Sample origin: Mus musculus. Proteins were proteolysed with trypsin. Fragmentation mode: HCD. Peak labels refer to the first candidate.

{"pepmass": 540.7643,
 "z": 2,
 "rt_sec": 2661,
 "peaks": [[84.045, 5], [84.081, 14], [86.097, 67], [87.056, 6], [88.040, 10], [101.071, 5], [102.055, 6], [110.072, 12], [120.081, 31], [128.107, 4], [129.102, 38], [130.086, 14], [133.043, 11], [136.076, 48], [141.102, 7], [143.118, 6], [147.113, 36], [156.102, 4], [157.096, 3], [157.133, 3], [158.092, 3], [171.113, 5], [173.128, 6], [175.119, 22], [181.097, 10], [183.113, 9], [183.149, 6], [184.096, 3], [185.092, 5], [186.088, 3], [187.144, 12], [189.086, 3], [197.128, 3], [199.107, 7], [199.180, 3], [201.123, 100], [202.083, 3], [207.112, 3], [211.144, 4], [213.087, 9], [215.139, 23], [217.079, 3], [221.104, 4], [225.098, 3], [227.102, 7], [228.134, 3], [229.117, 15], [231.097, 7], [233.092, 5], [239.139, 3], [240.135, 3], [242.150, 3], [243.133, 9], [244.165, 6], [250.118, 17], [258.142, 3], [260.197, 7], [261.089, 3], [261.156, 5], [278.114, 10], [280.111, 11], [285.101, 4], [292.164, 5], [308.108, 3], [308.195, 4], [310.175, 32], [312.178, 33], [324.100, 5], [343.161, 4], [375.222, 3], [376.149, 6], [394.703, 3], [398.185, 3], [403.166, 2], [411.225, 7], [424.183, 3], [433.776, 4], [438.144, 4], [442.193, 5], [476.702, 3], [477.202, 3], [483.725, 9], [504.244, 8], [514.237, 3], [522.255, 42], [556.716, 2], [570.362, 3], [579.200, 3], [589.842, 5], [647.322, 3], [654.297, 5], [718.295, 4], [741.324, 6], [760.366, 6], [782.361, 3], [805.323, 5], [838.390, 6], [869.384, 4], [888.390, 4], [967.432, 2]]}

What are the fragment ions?
84.045 imm E-H2O, 84.081 imm K-NH3, 86.097 imm L/I, 87.056 imm N, 88.040 imm D, 102.055 imm E, 120.081 imm F, 129.102 y1-H2O, 130.086 y1-NH3, 147.113 y1, 215.139 a2, 243.133 b2, 260.197 y2, 375.222 y3, 838.390 y7, 967.432 y8

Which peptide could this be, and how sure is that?
LESNFDDIK (99%)

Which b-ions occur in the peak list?
b2.

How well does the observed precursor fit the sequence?
Computed m/z 540.7640, giving +0.5 ppm error.